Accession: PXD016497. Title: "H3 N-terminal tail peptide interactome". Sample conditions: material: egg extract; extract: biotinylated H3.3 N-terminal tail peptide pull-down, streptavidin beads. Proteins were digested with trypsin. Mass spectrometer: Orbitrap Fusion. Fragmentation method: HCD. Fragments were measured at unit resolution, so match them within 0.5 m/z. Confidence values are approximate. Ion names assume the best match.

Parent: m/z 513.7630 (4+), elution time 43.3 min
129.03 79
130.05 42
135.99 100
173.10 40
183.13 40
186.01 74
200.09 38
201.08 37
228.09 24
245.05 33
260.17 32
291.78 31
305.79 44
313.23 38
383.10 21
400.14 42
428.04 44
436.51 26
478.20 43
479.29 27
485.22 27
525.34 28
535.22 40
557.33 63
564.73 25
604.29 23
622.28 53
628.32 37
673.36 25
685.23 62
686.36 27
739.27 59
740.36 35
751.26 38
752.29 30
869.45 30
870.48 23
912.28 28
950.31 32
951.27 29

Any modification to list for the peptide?
No reportable modification.

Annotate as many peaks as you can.
y4 at 478.20, y5 +G at 535.22, y6 +S at 622.28, y7 +E at 751.26, y9 +AQ at 950.31, y10^2+ +V at 525.34, b3 +GWR at 400.14, b5^2+ +LP at 305.79, b6 +E at 739.27, y1-18 at 129.03, y6-18 at 604.29, b3-17 at 383.10, a4 at 485.22, imm. Y at 135.99, b6 13C at 740.36

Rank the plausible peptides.
GWRLPEYTVAQESGPPHK (prob. 99%)

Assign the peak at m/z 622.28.
The peak at m/z 622.28 is y6: the last 6 residues (SGPPHK), charge 1+.

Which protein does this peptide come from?
Interferon-inducible double-stranded RNA-dependent protein kinase activator A homolog A (prkra-a, Q7ZYA5), residues 136 to 153 (not unique: other genes encoding it, 1).

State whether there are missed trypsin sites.
No cut occurred after R3, so the count is 1.

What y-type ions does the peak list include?
y4, y5, y6, y7, y9 and y10.